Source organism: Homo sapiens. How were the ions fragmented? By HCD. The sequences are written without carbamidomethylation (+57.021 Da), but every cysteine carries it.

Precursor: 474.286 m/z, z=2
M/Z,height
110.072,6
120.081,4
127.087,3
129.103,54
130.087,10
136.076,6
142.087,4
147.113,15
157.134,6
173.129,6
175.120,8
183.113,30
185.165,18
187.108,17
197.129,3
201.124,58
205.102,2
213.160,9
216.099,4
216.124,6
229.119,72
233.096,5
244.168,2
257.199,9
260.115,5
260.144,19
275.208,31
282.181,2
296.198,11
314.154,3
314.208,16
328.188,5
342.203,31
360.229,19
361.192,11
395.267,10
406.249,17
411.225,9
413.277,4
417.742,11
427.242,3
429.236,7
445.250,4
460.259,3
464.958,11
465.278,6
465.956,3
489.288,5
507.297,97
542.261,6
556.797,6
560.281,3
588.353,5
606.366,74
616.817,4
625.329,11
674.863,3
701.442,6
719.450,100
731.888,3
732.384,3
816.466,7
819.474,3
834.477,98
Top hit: LDLVTMKK
Confidence in the match: confident, 99%
Close rivals: none found
Formula: C42H78N10O12S
Monoisotopic mass: 946.5521 Da
Cleavages seen: 7 of 7
Precursor neutral mass: 946.557 Da
Annotation: 147.11 = y1, 275.21 = y2, 406.25 = y3, 507.30 = y4, 606.37 = y5, 719.45 = y6, 360.23 = y6^2+, 834.48 = y7, 417.74 = y7^2+, 229.12 = b2, 342.20 = b3, 129.10 = y1-H2O, 130.09 = y1-NH3, 257.20 = y2-H2O, 489.29 = y4-H2O, 588.35 = y5-H2O, 701.44 = y6-H2O, 816.47 = y7-H2O, 201.12 = a2, 314.21 = a3, 465.28 = p-H2O^2+, 185.17 = LV-CO internal, 205.10 = TM-CO internal, 213.16 = LV internal, 233.10 = TM internal, 260.14 = MK internal, 328.19 = DLV internal, 361.19 = TMK internal, 429.24 = DLVT internal, 445.25 = LVTM internal, 460.26 = VTMK internal